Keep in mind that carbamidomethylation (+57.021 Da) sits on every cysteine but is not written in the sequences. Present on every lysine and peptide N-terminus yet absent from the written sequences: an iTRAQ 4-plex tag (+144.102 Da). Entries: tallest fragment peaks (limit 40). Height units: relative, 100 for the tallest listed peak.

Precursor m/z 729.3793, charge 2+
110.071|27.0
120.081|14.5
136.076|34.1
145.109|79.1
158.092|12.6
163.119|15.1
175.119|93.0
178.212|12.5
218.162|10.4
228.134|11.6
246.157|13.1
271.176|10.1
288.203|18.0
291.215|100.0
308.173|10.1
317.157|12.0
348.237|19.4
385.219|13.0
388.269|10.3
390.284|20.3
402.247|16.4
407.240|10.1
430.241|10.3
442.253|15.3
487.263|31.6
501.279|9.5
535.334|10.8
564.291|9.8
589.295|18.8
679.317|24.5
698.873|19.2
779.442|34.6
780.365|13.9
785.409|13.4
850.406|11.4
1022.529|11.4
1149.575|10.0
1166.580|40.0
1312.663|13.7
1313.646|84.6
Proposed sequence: FGSQDTYINIR
Reliability: secure, 99%
Modifications: only the fixed ones | Molecular formula: C62[13C]3H100N17[15N]O20 | Calculated mass: 1456.7432 Da | Matched intensity: 45% | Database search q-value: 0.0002 | Species: Mus musculus | Cleavage: one end was not made by the enzyme | Order not shown by the fragments: G2-S3, Y7-I8
Ions assigned: 120.081 = Imm-F, 136.076 = Imm-Y, 145.109 = intact tag, 158.092 = y1-NH3, 175.119 = y1, 271.176 = y2-NH3, 288.203 = y2, 385.219 = y3-NH3, 402.247 = y3, 564.291 = b4, 679.317 = b5, 779.442 = y6, 780.365 = b6, 1022.529 = y8, 1166.580 = y10

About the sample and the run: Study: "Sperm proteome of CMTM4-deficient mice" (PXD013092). The biological material was derived from Mus musculus. Sample details: material: sperm; itraq mix: Cmtm4 knockout and wild type. enzyme=trypsin. Instrument = Q Exactive.